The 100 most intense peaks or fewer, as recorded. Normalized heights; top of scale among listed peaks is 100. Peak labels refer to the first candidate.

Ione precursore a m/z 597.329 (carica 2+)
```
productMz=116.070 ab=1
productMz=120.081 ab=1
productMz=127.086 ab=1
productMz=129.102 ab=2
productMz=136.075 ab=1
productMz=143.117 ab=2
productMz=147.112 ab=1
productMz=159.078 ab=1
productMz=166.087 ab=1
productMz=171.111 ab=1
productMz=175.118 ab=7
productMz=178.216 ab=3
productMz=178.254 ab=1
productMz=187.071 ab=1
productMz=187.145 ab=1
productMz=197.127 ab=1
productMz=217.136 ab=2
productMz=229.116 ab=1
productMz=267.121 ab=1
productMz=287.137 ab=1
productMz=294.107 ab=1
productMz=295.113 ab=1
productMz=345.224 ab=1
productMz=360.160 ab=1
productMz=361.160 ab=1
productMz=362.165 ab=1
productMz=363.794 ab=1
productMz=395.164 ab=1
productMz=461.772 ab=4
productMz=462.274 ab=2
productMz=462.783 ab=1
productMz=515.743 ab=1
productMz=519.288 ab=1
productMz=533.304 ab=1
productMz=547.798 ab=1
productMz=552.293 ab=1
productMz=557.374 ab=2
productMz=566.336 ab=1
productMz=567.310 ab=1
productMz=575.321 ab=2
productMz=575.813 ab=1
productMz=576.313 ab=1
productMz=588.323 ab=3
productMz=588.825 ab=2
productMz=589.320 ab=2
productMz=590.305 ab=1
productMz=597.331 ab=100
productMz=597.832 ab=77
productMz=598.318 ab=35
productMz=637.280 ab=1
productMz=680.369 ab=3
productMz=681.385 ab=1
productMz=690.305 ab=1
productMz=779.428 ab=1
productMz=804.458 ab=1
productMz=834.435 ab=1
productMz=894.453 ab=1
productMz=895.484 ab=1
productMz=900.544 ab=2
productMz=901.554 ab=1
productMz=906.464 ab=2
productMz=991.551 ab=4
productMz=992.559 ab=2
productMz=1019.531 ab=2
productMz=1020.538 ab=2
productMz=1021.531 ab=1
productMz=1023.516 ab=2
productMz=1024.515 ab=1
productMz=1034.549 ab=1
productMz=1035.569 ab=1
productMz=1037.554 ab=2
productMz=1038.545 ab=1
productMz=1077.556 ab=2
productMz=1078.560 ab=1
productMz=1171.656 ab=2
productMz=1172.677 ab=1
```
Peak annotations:
129.102 → a2
175.118 → y1
294.107 → b3
295.113 → b3 M+1
345.224 → y3
519.288 → y9^2
547.798 → y10^2
557.374 → y5
588.323 → precursor-18^2
588.825 → precursor-18^2 M+1
597.331 → precursor^2
597.832 → precursor^2 M+1
637.280 → b6
900.544 → y8
901.554 → y8 M+1
906.464 → b9
1019.531 → b10
1020.538 → y9-17
1037.554 → y9
1077.556 → y10-17
1078.560 → y10-17 M+1
Assignment: VGDTIEIVGLR plus a sodium ion in place of a proton (+21.982 Da), site not determined [0.90]
Observed mass: 1192.643 Da

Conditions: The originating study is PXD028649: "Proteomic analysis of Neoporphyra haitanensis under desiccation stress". The sample comes from Pyropia haitanensis. Recorded for this sample: material: thalli; treatment: desiccation to 5% relative water content. The digestion used trypsin. Acquisition: HCD on Orbitrap Fusion Lumos.